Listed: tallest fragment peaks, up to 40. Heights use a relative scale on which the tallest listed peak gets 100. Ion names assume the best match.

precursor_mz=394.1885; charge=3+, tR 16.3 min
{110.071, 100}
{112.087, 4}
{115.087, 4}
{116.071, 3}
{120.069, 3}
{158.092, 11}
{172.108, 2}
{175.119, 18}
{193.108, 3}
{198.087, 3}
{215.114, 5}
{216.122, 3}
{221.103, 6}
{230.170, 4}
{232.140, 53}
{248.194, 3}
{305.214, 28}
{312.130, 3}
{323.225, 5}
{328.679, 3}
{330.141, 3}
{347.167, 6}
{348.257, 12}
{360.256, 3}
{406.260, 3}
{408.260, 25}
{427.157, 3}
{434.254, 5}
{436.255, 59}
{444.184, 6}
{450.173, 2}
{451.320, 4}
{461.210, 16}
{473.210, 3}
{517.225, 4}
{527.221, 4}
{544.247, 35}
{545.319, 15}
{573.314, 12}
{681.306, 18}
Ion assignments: [(110.071, "Imm-H"), (112.087, "Imm-R-NH3"), (158.092, "y1-NH3"), (175.119, "y1"), (215.114, "y2-NH3"), (232.140, "y2"), (305.214, "cleaved tag"), (330.141, "y3-NH3"), (347.167, "y3"), (408.260, "a1"), (436.255, "b1"), (444.184, "y4-NH3"), (461.210, "y4"), (544.247, "y5-CH4SO"), (545.319, "a2"), (573.314, "b2"), (681.306, "y6-CH4SO")]
Matches: {"[TMTpro]-MHM[Oxidation]NDGR": "high"}
Modifications: a TMTpro tag on the N-terminus and oxidation on M3
Share of listed intensity explained: 83%
Bond coverage: 6 of 6
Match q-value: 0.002
Source protein: UDP-glucuronic acid decarboxylase 1 (Uxs1, Q91XL3)
Observed mass: 1179.544 Da
Order taken from the database: none

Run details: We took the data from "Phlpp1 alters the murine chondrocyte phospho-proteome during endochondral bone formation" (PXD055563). The specimen is from Mus musculus. Sample details: material: chondrocytes; extract: total protein (unenriched); fraction: 08. The protein sample was treated with trypsin for digestion. Measurements were performed with Orbitrap Fusion Lumos as the instrument.